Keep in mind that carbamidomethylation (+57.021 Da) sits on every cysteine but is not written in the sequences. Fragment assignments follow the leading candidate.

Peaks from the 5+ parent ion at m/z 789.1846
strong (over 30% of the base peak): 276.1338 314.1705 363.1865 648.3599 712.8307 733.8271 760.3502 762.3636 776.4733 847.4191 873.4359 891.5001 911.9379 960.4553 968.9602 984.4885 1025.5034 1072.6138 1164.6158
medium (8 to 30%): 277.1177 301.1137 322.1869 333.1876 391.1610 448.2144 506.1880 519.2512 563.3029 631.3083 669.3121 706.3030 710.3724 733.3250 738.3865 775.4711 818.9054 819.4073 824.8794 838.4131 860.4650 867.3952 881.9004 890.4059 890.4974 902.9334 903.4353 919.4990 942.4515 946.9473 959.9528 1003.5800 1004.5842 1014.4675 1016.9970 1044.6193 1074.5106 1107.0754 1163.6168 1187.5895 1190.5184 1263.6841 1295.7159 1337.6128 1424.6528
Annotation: 363.1865 y3 +TDK, 563.3029 y5 +SL, 710.3724 y6 +F, 984.4885 y8 +HH, 1337.6128 y11 +THD, 669.3121 y11++, 1424.6528 y12 +S, 712.8307 y12++, 762.3636 y13++ +V, 818.9054 y14++ +L, 911.9379 y16++ +EG, 968.9602 y17++ +N, 1025.5034 y18++ +L, 276.1338 b2 +FQ, 391.1610 b3 +D, 506.1880 b4 +D, 706.3030 b6 +SL, 733.3250 b12++, 890.4059 b15++ +LSN, 946.9473 b16++ +L, 838.4131 y15-H2O++, 902.9334 y16-H2O++, 959.9528 y17-H2O++, 1016.9970 y18-NH3++, 881.9004 b15-NH3++, 277.1177 internal-FE, 301.1137 internal-NEG, 631.3083 internal-PKFEE, 760.3502 internal-PKFEEE, 733.8271 b12++ isotope, 819.4073 y14++ isotope, 903.4353 y16-H2O++ isotope
Top hit: FQDDSLPKFEEELSNLLNEGLVSTHDHHFSLTDK
Estimated probability: 99%
Mods: none
Precursor error: +2.8 ppm
Cleavages seen: 17 of 33
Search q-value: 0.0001
Protein: N(4)-bis(aminopropyl)spermidine synthase (bpsA, B5Y8E1)
Protein's organism: Coprothermobacter proteolyticus
Residues whose order the peaks leave open: F1-Q2, S5-L6, P7-E12, L13-N15, E19-G20, T24-D26, S30-L31, T32-K34

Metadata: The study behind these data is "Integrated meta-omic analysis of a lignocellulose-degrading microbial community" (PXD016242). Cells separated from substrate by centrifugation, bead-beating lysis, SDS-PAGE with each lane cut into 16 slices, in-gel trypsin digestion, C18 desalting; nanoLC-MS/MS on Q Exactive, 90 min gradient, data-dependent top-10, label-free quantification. Sample conditions: organism: SEM1b microbial consortium (Ruminiclostridium thermocellum, Coprothermobacter proteolyticus, Methanothermobacter thermautotrophicus and others); material: cells from culture; medium: spruce cellulose medium; time: 13 h. Digestion protease: trypsin. Note that the data were acquired on Q Exactive with HCD fragmentation.